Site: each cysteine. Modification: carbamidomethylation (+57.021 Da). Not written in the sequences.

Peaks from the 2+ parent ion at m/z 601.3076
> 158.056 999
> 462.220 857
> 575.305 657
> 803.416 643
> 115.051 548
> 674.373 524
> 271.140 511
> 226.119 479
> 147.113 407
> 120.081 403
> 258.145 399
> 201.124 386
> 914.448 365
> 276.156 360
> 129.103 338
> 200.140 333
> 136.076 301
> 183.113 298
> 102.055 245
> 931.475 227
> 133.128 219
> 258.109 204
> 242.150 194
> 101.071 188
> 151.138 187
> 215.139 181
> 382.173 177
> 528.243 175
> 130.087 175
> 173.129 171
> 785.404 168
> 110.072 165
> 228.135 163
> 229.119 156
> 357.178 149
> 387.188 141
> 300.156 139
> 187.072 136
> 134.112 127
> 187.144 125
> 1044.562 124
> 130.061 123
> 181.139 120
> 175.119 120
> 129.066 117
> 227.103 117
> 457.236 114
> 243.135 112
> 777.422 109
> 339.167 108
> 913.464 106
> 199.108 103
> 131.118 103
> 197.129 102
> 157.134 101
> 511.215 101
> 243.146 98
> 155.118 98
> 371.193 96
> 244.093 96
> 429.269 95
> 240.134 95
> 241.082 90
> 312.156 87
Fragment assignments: 147.113 = y1 +K | 276.156 = y2 +E | 462.220 = y4 +GE | 575.305 = y5 +L | 674.373 = y6 +V | 803.416 = y7 +E | 931.475 = y8 +Q | 1044.562 = y9 +L | 158.056 = b1 +(carb)-N | 271.140 = b2 +L | 528.243 = b4 +QE | 129.103 = y1-H2O | 130.087 = y1-NH3 | 258.145 = y2-H2O | 387.188 = y3-H2O | 785.404 = y7-H2O | 913.464 = y8-H2O | 914.448 = y8-NH3 | 457.236 = y8-H2O^2 | 382.173 = b3-NH3 | 511.215 = b4-NH3 | 130.061 = a1 | 243.146 = a2 | 187.072 = int. GE | 201.124 = int. EV-CO | 229.119 = int. EV | 242.150 = int. LQ | 258.109 = int. QE | 300.156 = int. LGE | 339.167 = int. QEV-H2O | 357.178 = int. QEV | 371.193 = int. LQE | 101.071 = imm. Q | 102.055 = imm. E
First choice: (carb)-NLQEVLGEEK, 99%
Calculated monoisotopic mass: 1200.5986 Da
Precursor mass error: +1.7 ppm
Bond coverage: 8 of 9
Species: Homo sapiens
Precursor neutral mass: 1200.601 Da
Stretches of unproven order: G7-E8

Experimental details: Species sampled: Homo sapiens. Experimental condition: material: T lymphocyte nuclei; silac mix: resting vs IL-2 stimulated 5 min. The proteins underwent trypsin digestion. Precursor fragmentation: HCD.